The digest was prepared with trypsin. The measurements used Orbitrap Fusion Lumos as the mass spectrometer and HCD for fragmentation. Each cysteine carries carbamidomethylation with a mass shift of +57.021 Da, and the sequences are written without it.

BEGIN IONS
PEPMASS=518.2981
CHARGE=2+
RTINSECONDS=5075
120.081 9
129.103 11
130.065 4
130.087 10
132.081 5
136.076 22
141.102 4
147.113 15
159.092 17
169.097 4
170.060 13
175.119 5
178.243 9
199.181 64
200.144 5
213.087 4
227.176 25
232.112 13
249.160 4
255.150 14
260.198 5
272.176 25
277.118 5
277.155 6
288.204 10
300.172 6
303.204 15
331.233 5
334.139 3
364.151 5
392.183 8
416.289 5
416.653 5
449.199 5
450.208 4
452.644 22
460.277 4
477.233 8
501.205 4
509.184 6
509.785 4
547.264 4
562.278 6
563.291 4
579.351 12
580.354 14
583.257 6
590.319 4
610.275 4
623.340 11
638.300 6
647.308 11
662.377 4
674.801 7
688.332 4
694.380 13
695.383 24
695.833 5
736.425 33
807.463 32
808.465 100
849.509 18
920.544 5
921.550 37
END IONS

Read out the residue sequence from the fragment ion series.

A precursor at m/z 518.2981 with charge 2+ means a neutral mass of 1034.582 Da.

y ladder, starting at 19.018 for water plus a proton, read from the C-terminus:
y1 147.113: +128.095 = K
y2 260.198: +113.085 = L/I
y3 331.233: +71.035 = A
y4 460.277: +129.044 = E
y5 623.340: +163.063 = Y
y6 736.425: +113.085 = L/I
y7 849.509: +113.084 = L/I
From the final y ion to the whole peptide (MH+): 186.08 = W

Match = WLLYEAIK, mass (calc.) = 1034.580 Da. The mass differences alone cannot distinguish L from I.

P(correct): 0.90
Runners-up: WIIYEAIK 0.10
Assigned peaks (best match):
* 129.103 = y1-H2O
* 130.087 = y1-NH3
* 136.076 = imm(Y)
* 147.113 = y1
* 159.092 = imm(W)
* 260.198 = y2
* 272.176 = a2
* 300.172 = b2
* 331.233 = y3
* 364.151 = int. YEA
* 460.277 = y4
* 477.233 = int. LYEA
* 509.785 = precursor-NH3²⁺
* 623.340 = y5
* 736.425 = y6
* 849.509 = y7